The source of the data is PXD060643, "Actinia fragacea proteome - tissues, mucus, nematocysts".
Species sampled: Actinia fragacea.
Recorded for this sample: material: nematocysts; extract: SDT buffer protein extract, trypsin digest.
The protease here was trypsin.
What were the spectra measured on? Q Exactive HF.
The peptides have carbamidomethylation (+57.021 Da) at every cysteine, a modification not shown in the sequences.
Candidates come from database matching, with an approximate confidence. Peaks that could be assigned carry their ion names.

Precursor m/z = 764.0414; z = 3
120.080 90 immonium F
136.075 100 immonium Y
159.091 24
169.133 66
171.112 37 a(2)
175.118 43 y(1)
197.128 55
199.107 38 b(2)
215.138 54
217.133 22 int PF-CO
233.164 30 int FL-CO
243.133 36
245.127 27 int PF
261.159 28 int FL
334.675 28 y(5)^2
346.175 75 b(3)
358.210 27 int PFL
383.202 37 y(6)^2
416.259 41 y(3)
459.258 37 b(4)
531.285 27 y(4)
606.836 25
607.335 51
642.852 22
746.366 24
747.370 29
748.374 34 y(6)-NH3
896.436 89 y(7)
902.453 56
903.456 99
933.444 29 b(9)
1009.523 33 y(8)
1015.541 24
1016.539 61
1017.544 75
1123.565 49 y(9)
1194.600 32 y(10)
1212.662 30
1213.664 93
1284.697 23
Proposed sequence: TPFLMAGTNYANLMPHDLQR
Reliability: almost certain, 99%
Modified residues: none
Chemical formula: C101H156N28O29S2
Precursor error: -0.5 ppm
Share of listed intensity explained: 53%
Backbone bonds with an ion: 13 of 19
Observed mass: 2289.102 Da
Residues the ladder does not order: T1-P2, M5-N9, L18-Q19